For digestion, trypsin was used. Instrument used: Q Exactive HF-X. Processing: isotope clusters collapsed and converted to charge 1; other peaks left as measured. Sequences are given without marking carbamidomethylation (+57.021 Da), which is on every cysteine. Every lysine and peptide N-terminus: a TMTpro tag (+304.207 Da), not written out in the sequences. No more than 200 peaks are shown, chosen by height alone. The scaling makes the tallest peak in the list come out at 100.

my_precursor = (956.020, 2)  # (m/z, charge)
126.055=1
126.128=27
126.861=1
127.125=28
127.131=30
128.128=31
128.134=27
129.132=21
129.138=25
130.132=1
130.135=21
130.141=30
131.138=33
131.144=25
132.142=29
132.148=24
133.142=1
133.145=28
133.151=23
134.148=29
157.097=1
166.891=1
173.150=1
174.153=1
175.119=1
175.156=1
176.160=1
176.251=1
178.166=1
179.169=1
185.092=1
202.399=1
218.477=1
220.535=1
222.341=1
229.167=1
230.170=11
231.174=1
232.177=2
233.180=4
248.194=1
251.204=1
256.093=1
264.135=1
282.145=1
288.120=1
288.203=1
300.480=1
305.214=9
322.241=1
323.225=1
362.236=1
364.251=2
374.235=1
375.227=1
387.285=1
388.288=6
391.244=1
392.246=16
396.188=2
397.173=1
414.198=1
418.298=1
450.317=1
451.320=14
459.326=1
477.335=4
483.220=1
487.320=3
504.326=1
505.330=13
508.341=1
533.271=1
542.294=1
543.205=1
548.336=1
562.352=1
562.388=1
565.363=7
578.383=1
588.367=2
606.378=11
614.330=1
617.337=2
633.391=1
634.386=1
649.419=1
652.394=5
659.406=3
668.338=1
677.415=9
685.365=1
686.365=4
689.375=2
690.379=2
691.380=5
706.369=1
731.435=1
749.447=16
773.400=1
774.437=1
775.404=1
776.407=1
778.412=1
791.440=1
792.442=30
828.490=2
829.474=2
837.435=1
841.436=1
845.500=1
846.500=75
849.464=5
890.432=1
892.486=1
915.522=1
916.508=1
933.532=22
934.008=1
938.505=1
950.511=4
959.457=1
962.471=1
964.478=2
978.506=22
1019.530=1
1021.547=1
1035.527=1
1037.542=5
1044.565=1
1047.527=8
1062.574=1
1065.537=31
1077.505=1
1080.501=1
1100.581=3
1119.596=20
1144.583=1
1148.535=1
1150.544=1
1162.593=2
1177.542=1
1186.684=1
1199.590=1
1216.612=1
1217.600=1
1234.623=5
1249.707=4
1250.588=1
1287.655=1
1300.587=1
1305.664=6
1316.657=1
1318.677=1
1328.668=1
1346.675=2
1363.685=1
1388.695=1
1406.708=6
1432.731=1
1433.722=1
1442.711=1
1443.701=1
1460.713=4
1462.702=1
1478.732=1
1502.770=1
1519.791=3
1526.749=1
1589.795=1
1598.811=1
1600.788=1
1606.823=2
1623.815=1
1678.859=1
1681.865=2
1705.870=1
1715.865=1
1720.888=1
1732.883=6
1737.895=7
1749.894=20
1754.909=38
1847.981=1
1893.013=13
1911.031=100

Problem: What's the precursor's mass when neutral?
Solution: 1910.025 Da, i.e. (m/z − 1.00728) × 2.

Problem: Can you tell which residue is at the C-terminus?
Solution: Residue: lysine (K).

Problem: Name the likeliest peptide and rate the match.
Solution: SITADGESPPSNK
P(correct): 99%
Other contenders: -

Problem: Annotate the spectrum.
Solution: 1911.03 = precursor, 846.50 = y5, 131.14 = reporter, 1065.54 = b8, 128.13 = reporter, 792.44 = b5, 130.14 = reporter, 127.13 = reporter, 132.14 = reporter, 134.15 = reporter, 127.13 = reporter, 133.15 = reporter, 128.13 = reporter, 126.13 = reporter, 129.14 = reporter, 131.14 = reporter, 132.15 = reporter, 133.15 = reporter, 978.51 = b7, 933.53 = y6, 129.13 = reporter, 130.14 = reporter, 1119.60 = y8, 392.25 = b1, 749.45 = y4, 451.32 = y1, 505.33 = b2, 606.38 = b3, 677.42 = b4, 305.21 = tag ion, 1047.53 = b8-H2O, 565.36 = y2, 1406.71 = y11, 1305.66 = y10, 1234.62 = y9, 652.39 = y3, 849.46 = b6, 1037.54 = a8, 950.51 = a7, 477.34 = a2, 1460.71 = b12, 487.32 = b2-H2O, 1519.79 = y12, 659.41 = b4-H2O, 829.47 = y5-NH3, 364.25 = a1, 1162.59 = b9, 1346.68 = b11, 396.19 = int PPSN, 588.37 = b3-H2O, 828.49 = y5-H2O, 915.52 = y6-H2O, 649.42 = a4, 1388.70 = y11-H2O, 578.38 = a3, 1062.57 = y7, 1216.61 = y9-H2O, 916.51 = y6-NH3, 282.15 = int SPP, 1442.71 = b12-H2O, 1217.60 = y9-NH3, 1144.58 = b9-H2O, 548.34 = y2-NH3, 634.39 = y3-H2O, 1044.57 = y7-H2O, 731.44 = y4-H2O, 1432.73 = a12, 157.10 = int SP-CO, 185.09 = int SP, 774.44 = b5-H2O, 264.14 = int SPP-H2O, 1287.66 = y10-H2O, 1328.67 = b11-H2O, 1502.77 = y12-NH3, 130.13 = reporter, 1433.72 = a12 isotope, 133.14 = reporter, 1318.68 = a11, 288.12 = int TAD

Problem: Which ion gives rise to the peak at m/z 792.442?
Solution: The peak at m/z 792.442 is assigned to b5, which represents the first 5 residues (SITAD), charge 1+.